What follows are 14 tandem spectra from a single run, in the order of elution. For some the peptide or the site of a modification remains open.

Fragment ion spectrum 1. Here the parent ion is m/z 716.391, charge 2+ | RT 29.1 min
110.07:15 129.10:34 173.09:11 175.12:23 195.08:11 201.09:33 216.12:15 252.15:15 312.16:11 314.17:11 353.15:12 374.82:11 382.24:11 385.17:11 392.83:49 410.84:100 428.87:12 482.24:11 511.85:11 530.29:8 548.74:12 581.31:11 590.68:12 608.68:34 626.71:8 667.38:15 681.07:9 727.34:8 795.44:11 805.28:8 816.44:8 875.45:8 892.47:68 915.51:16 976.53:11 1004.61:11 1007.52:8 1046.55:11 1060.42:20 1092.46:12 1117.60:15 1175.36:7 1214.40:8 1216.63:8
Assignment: SKVAMVTGGAQGIGR
Match probability: 0.90
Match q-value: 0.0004
Stretches of unproven order: S1-K2, T7-G14
Peak identities: 175.12 is y1 | 816.44 is y9 | 915.51 is y10 | 1046.55 is y11 | 1117.60 is y12 | 1216.63 is y13

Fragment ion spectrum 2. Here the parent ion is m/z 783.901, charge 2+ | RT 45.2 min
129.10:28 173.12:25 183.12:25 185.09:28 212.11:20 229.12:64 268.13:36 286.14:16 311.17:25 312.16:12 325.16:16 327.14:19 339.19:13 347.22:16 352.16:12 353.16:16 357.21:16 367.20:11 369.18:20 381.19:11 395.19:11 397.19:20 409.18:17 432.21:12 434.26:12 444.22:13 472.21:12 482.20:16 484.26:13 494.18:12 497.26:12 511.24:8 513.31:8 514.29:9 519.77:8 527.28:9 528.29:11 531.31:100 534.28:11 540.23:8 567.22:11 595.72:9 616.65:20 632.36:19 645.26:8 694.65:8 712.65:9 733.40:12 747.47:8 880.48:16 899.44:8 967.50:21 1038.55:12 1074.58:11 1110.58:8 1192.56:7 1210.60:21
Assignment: LDGATAASFTTPSTVK
Match probability: 0.99
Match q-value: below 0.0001
Stretches of unproven order: L1-D2, A4-A6, S13-K16
Peak identities: 129.10 is y1-H2O | 229.12 is b2 | 268.13 is b3-H2O | 286.14 is b3 | 434.26 is y4 | 484.26 is y9²⁺ | 513.31 is y5-H2O | 514.29 is y5-NH3 | 531.31 is y5 | 632.36 is y6 | 733.40 is y7 | 880.48 is y8 | 967.50 is y9 | 1038.55 is y10

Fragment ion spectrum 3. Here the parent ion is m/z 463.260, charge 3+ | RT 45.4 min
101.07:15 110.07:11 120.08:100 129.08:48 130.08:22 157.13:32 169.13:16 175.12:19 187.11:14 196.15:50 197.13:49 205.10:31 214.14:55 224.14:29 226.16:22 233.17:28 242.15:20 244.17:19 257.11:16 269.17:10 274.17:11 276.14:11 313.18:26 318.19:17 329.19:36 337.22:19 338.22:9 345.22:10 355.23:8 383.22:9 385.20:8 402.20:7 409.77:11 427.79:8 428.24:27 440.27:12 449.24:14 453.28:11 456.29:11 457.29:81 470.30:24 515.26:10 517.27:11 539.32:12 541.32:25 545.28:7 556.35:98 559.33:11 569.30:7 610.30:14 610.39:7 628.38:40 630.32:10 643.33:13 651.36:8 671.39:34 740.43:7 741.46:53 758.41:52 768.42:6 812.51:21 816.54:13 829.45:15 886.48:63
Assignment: QILFGASDVGRPK
Match probability: 0.99
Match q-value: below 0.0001
Stretches of unproven order: Q1-I2, G10-R11, P12-K13
Peak identities: 101.07 is a1 | 120.08 is F immonium | 242.15 is b2 | 244.17 is y2 | 337.22 is b3-H2O | 355.23 is b3 | 457.29 is y4 | 517.27 is y10²⁺ | 539.32 is y5-NH3 | 541.32 is b5-H2O | 556.35 is y5 | 559.33 is b5 | 671.39 is y6 | 758.41 is y7 | 829.45 is y8 | 886.48 is y9

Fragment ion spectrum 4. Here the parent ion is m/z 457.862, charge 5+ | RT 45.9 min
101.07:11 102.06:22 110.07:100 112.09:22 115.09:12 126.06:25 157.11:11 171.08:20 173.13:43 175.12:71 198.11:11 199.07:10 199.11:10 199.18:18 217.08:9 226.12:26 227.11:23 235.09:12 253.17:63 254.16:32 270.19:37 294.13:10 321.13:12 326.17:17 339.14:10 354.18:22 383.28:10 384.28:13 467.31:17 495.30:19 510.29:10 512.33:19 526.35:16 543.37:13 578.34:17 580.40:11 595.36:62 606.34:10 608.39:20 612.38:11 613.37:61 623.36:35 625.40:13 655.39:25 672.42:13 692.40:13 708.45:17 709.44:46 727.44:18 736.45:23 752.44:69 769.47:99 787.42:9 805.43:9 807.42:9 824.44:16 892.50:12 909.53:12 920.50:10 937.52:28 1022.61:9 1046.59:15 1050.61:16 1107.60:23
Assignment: ESIILRPQQISNHPEVIRR
Match probability: 0.90
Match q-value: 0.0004
Stretches of unproven order: E1-S2, I3-R6, P7-I10, S11-H13, V16-R18
Peak identities: 101.07 is Q immonium | 102.06 is a1 | 110.07 is H immonium | 112.09 is R-NH3 immonium | 175.12 is y1 | 199.07 is b2-H2O | 217.08 is b2 | 326.17 is internal-PEV | 339.14 is internal-SNH | 354.18 is internal-PQQ | 383.28 is internal-ILR | 495.30 is internal-LRPQ | 526.35 is y4-NH3 | 543.37 is y4 | 595.36 is internal-PEVIR | 655.39 is y5-NH3 | 672.42 is y5 | 752.44 is y6-NH3 | 769.47 is y6 | 787.42 is y13²⁺ | 920.50 is b8-NH3 | 1107.60 is y9

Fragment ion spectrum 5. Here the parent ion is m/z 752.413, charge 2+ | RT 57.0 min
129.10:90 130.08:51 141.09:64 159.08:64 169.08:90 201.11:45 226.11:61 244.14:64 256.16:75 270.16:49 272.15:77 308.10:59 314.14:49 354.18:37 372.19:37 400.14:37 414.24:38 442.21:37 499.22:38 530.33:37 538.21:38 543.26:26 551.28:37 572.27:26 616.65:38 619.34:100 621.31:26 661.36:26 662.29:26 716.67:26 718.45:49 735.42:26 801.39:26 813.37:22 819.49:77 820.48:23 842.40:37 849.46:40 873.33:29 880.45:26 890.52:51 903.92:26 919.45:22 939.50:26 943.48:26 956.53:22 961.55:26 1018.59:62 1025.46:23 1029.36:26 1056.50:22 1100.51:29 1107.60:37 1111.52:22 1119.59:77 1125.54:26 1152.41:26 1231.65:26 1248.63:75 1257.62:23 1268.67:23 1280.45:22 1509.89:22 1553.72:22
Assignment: AALETGAATVAIYPR
Match probability: 0.90
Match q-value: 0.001
Stretches of unproven order: A1-T5, T9-R15
Peak identities: 819.49 is y7 | 890.52 is y8 | 961.55 is y9 | 1018.59 is y10 | 1231.65 is y12-NH3

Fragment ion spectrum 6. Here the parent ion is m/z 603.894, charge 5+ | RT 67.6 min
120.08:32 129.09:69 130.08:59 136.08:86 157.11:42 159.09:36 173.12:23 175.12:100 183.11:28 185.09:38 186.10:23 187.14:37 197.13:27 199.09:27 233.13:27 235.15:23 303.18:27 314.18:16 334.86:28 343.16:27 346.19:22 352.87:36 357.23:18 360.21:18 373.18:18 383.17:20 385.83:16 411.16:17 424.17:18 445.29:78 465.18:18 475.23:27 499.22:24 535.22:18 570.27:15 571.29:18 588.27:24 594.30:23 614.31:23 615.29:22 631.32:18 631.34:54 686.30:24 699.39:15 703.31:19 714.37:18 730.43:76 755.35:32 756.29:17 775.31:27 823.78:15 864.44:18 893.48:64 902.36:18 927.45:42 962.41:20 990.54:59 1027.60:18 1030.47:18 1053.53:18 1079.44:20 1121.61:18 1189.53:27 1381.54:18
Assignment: TTASSSALYNWAEAREEASPYVADAAKR
Match probability: 0.60
Could also be: another sequence or form (prob. 0.40)
Peak identities: 136.08 is Y immonium | 157.11 is y1-H2O | 159.09 is W immonium | 175.12 is y1 | 185.09 is b2-H2O | 343.16 is b4-H2O | 357.23 is y3-NH3 | 445.29 is y4 | 588.27 is b7-H2O | 631.34 is y6 | 730.43 is y7 | 893.48 is y8 | 990.54 is y9

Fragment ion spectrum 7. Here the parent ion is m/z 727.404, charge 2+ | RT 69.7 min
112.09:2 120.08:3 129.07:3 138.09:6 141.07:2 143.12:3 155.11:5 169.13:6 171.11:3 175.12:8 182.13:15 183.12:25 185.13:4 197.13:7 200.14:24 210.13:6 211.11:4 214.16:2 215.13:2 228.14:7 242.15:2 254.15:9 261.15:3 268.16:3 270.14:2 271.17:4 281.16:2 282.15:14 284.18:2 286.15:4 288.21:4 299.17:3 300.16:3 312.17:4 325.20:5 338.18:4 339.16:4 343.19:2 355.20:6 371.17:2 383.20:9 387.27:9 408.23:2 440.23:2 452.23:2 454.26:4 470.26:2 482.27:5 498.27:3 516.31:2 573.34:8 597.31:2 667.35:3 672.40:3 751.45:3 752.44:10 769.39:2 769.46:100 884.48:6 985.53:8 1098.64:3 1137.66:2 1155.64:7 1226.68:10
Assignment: QVAGLTDPVGEVLR
Match probability: 0.99
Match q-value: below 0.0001
Stretches of unproven order: Q1-V2, G4-L5
Peak identities: 171.11 is internal-VA | 175.12 is y1 | 200.14 is a2 | 210.13 is b2-H2O | 211.11 is b2-NH3 | 228.14 is b2 | 254.15 is internal-PVG | 271.17 is a3 | 281.16 is b3-H2O | 282.15 is b3-NH3 | 288.21 is y2 | 299.17 is b3 | 338.18 is b4-H2O | 339.16 is b4-NH3 | 387.27 is y3 | 516.31 is y4 | 573.34 is y5 | 667.35 is b7-H2O | 672.40 is y6 | 751.45 is y7-H2O | 752.44 is y7-NH3 | 769.46 is y7 | 884.48 is y8 | 985.53 is y9 | 1155.64 is y11 | 1226.68 is y12

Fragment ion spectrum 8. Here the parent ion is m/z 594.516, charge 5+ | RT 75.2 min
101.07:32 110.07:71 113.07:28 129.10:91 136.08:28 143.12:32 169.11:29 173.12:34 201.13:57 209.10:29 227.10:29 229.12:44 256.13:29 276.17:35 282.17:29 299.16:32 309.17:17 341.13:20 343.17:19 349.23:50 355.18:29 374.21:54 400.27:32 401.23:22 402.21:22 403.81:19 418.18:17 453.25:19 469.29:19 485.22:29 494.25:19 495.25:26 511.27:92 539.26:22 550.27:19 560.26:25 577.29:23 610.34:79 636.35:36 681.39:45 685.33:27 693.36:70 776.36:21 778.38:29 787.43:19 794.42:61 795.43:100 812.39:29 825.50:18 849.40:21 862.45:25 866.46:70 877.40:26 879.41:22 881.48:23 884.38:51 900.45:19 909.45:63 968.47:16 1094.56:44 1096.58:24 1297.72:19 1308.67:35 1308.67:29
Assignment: LTGKDTGPGRLPDPEQIVDLANAVHAGAR
Match probability: 0.90
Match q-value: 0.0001
Stretches of unproven order: L1-D13, P14-V18, D19-L20, A26-R29
Peak identities: 110.07 is H immonium | 256.13 is internal-TGP | 374.21 is y4 | 494.25 is y5-NH3 | 511.27 is y5 | 610.34 is y6 | 681.39 is y7 | 778.38 is y8-NH3 | 795.43 is y8 | 866.46 is y9 | 1094.56 is y11 | 1308.67 is b13

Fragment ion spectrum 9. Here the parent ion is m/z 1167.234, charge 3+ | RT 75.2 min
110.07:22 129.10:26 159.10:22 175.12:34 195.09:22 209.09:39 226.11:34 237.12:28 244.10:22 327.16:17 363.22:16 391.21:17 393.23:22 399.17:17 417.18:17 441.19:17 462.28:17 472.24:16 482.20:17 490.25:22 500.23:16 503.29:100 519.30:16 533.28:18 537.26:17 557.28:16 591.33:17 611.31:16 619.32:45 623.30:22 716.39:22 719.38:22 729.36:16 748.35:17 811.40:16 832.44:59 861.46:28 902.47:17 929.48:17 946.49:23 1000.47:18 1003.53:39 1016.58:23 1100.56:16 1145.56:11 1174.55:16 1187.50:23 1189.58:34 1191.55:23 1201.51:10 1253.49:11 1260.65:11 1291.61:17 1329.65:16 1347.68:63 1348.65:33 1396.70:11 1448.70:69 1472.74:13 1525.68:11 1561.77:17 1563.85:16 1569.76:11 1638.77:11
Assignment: NKPVGHVEPDWTYDQATLTGTWGNLTDSQLR
Match probability: 0.90
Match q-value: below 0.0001
Stretches of unproven order: N1-E8, P9-D14, Q15-T17, G20-T21, T26-D27, S28-L30
Peak identities: 110.07 is H immonium | 175.12 is y1 | 503.29 is y4 | 619.32 is internal-PVGHVE | 719.38 is y6 | 832.44 is y7 | 861.46 is b8 | 929.48 is y8-NH3 | 946.49 is y8 | 1003.53 is y9 | 1189.58 is y10 | 1329.65 is y12-H2O | 1347.68 is y12 | 1448.70 is y13 | 1561.77 is y14 | 1638.77 is b14

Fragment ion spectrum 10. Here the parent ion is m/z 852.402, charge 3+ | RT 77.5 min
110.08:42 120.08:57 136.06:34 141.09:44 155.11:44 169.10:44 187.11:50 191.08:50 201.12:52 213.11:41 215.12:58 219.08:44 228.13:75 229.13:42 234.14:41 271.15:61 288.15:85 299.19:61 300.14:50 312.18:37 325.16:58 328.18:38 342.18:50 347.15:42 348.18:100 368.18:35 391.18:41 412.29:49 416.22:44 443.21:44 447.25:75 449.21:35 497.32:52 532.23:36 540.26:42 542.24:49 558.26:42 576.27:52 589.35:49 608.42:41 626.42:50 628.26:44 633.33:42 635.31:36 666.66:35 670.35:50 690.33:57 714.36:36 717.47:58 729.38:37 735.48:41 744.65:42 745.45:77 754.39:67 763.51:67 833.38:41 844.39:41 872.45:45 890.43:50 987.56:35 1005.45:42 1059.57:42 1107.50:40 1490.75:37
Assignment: SMQVEFSTVVQNVTDAEGGEVNSK
Match probability: 0.90
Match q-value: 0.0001
Stretches of unproven order: S1-M2, Q3-T14, A16-E17, G19-V21, S23-K24
Peak identities: 120.08 is F immonium | 191.08 is a2 | 215.12 is y4-H2O²⁺ | 219.08 is b2 | 234.14 is y2 | 348.18 is y3 | 633.33 is y6 | 690.33 is y7 | 890.43 is y9 | 1005.45 is y10

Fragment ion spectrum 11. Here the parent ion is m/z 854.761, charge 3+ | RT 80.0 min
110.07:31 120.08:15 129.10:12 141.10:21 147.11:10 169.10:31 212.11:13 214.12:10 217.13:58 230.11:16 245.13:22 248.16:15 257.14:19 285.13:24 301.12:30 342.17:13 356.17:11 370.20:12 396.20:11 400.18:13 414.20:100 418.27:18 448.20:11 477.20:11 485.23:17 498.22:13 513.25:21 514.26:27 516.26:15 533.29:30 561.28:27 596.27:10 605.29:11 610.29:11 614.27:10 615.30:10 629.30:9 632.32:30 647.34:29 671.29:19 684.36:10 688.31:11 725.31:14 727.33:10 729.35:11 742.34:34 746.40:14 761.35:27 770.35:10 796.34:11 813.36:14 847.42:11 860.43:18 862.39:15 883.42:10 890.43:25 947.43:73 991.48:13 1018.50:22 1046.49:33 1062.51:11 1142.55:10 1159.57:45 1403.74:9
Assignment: LYHFAEEGVLPFPAMNVNDAVTK
Match probability: 0.99
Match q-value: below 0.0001
Stretches of unproven order: L1-F4, E7-G8, P11-P13, M15-N16, A20-V21
Peak identities: 110.07 is H immonium | 120.08 is F immonium | 129.10 is y1-H2O | 147.11 is y1 | 248.16 is y2 | 356.17 is internal-HFA | 396.20 is b3-H2O | 400.18 is internal-VNDA | 418.27 is y4 | 448.20 is internal-YHF | 477.20 is internal-FAEE | 513.25 is internal-PAMNV | 516.26 is y5-NH3 | 533.29 is y5 | 561.28 is b4 | 632.32 is b5 | 647.34 is y6 | 746.40 is y7 | 761.35 is b6 | 947.43 is b8 | 991.48 is y9 | 1018.50 is a9 | 1046.49 is b9 | 1062.51 is y10 | 1142.55 is y11-NH3 | 1159.57 is b10

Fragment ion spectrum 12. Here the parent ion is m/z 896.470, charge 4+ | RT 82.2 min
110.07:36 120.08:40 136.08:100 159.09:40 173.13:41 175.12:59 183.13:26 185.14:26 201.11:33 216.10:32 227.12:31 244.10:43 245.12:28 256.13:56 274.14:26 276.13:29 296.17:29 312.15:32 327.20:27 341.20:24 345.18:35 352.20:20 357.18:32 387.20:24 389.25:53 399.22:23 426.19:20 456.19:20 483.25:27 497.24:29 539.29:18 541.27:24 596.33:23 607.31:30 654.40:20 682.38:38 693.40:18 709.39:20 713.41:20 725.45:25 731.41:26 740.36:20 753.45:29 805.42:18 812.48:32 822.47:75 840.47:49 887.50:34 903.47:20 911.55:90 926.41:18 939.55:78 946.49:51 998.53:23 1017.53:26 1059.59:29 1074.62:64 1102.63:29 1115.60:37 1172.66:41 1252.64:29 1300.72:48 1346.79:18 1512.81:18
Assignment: LARPMLASVYVADGAETVLNTSAHVEGTQVVLDR
Match probability: 0.60
Could also be: another sequence or form (prob. 0.40)
Peak identities: 110.07 is H immonium | 136.08 is Y immonium | 175.12 is y1 | 725.45 is a7 | 753.45 is b7 | 812.48 is a8 | 822.47 is b8-H2O | 840.47 is b8 | 887.50 is y8 | 911.55 is a9 | 939.55 is b9 | 998.53 is y9-H2O | 1115.60 is y10

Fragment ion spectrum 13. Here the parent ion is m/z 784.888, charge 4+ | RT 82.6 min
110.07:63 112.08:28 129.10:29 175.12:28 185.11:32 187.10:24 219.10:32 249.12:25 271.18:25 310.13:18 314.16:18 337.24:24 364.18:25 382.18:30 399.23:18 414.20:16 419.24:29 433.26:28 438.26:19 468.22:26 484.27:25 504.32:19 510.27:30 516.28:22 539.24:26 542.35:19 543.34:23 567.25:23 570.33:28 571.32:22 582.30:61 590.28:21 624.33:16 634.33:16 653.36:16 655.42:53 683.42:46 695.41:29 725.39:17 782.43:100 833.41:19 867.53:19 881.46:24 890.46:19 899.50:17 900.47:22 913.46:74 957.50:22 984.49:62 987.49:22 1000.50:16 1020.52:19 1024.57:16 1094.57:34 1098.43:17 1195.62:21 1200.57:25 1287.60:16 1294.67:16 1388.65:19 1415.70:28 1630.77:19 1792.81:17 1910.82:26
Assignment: LMHQNSEATTLREGLDNELAMSLYMIR
Match probability: 0.60
Could also be: another sequence or form (prob. 0.40)
Peak identities: 110.07 is H immonium | 175.12 is y1 | 271.18 is y2-NH3 | 364.18 is b3-H2O | 419.24 is y3 | 582.30 is y4 | 782.43 is y6 | 913.46 is y7 | 984.49 is y8

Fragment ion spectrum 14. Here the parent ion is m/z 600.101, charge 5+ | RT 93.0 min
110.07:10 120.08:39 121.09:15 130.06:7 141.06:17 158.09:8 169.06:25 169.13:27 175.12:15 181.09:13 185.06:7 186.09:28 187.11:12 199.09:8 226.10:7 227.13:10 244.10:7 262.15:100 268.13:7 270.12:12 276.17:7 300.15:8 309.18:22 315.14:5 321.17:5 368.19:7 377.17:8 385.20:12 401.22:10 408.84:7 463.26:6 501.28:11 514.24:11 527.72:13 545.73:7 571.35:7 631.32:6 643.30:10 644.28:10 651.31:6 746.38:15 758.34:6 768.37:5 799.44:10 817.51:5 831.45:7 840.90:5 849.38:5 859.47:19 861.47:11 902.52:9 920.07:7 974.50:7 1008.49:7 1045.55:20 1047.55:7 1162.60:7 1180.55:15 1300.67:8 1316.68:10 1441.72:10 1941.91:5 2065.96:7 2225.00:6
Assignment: ANEPVADLLDRFVDATIERIDEHDSR
Match probability: 0.60
Could also be: another sequence or form (prob. 0.40)
Peak identities: 110.07 is H immonium | 120.08 is F immonium | 158.09 is a2 | 169.06 is b2-NH3 | 175.12 is y1 | 186.09 is b2 | 262.15 is y2 | 315.14 is b3 | 514.24 is y4 | 1441.72 is y12 | 1941.91 is y16-NH3

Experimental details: The material is from Corynebacterium glutamicum ATCC 13032. Recorded for this sample: strain: ATCC 13032; genotype: wild type; material: cells; medium: glucose minimal medium; time: late exponential phase; treatment: regular iron; dose: 36 µM iron. The peptides result from digestion with trypsin. Spectra from TripleTOF 6600.